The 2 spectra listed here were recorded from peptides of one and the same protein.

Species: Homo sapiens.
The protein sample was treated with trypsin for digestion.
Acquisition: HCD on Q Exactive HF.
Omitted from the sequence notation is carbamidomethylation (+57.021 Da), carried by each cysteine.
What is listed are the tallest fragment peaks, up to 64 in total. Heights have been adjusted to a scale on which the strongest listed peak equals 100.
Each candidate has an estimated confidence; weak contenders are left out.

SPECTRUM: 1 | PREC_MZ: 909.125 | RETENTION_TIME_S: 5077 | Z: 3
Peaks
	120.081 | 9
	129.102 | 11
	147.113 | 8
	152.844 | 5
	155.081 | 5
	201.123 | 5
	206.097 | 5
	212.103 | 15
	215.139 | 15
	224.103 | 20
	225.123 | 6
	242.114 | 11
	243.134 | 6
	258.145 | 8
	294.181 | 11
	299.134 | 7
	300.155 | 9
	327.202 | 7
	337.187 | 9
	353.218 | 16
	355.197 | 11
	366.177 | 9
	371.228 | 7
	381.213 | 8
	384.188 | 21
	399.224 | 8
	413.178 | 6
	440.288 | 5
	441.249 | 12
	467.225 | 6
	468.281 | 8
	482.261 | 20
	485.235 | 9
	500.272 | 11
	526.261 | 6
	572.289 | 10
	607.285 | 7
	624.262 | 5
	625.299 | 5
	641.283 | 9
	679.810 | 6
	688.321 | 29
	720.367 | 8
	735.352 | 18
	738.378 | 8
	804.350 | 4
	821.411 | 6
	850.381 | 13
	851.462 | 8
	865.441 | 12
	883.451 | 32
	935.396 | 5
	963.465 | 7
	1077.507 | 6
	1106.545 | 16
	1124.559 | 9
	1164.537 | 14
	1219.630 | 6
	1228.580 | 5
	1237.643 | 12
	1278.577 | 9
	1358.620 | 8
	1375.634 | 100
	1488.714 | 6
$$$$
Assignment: EIGVTPASQPGSIIPNSNLDYMFFK - 99%
Interpreted peaks:
m/z 120.081: F immonium
m/z 129.102: y1-H2O
m/z 147.113: y1
m/z 155.081: int. PG
m/z 201.123: int. VT
m/z 212.103: int. PN
m/z 215.139: a2
m/z 224.103: int. PGS-H2O
m/z 225.123: b2-H2O
m/z 242.114: int. PGS
m/z 243.134: b2
m/z 258.145: int. GVT
m/z 294.181: y2
m/z 299.134: int. PNS
m/z 300.155: b3
m/z 355.197: int. GVTP
m/z 371.228: a4
m/z 381.213: b4-H2O
m/z 384.188: int. PASQ
m/z 399.224: b4
m/z 413.178: int. PNSN
m/z 441.249: y3
m/z 468.281: int. PGSII
m/z 482.261: b5-H2O
m/z 500.272: b5
m/z 526.261: int. PNSNL
m/z 572.289: y4
m/z 679.810: y11-NH3++
m/z 688.321: y11++
m/z 735.352: y5
m/z 850.381: y6
m/z 865.441: b9-H2O
m/z 883.451: b9
m/z 963.465: y7
m/z 1077.507: y8
m/z 1106.545: b12-H2O
m/z 1124.559: b12
m/z 1164.537: y9
m/z 1219.630: b13-H2O
m/z 1237.643: b13
m/z 1278.577: y10
m/z 1358.620: y11-NH3
m/z 1375.634: y11
m/z 1488.714: y12

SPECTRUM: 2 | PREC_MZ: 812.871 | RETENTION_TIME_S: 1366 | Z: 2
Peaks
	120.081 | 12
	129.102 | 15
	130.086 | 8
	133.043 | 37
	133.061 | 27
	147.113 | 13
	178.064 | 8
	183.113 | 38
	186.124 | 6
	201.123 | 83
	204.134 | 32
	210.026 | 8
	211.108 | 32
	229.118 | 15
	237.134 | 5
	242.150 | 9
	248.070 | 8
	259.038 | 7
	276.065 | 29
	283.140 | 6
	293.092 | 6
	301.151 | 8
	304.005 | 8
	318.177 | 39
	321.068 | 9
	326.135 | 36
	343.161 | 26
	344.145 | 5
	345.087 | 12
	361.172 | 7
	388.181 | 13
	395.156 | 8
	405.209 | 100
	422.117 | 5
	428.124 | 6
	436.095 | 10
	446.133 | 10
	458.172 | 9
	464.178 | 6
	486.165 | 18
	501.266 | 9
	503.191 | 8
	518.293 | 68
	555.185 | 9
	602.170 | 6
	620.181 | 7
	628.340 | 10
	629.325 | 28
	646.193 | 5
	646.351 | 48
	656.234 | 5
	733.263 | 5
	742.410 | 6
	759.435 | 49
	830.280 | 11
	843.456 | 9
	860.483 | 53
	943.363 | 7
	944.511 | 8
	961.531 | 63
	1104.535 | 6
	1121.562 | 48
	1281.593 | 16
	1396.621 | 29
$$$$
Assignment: EVDCCTTLQLSNGK - 99%
Interpreted peaks:
m/z 129.102: y1-H2O
m/z 130.086: y1-NH3
m/z 133.043: C(cam) immonium
m/z 147.113: y1
m/z 186.124: y2-H2O
m/z 201.123: a2
m/z 204.134: y2
m/z 211.108: b2-H2O
m/z 229.118: b2
m/z 242.150: int. LQ
m/z 248.070: int. DC-CO
m/z 276.065: int. DC
m/z 301.151: y3-NH3
m/z 318.177: y3
m/z 321.068: int. CC
m/z 326.135: b3-H2O
m/z 344.145: b3
m/z 388.181: y4-NH3
m/z 405.209: y4
m/z 422.117: int. CCT
m/z 436.095: int. DCC
m/z 486.165: b4-H2O
m/z 501.266: y5-NH3
m/z 518.293: y5
m/z 628.340: y6-H2O
m/z 629.325: y6-NH3
m/z 646.193: b5-H2O
m/z 646.351: y6
m/z 742.410: y7-NH3
m/z 759.435: y7
m/z 843.456: y8-NH3
m/z 860.483: y8
m/z 944.511: y9-NH3
m/z 961.531: y9
m/z 1104.535: y10-NH3
m/z 1121.562: y10
m/z 1281.593: y11
m/z 1396.621: y12

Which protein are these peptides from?
NACHT, LRR and PYD domains-containing protein 11 (NLRP11, P59045).

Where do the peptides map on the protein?
EVDCCTTLQLSNGK (291-304), EIGVTPASQPGSIIPNSNLDYMFFK (990-1014).

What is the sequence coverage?
39 of 1033 residues, which is 4%.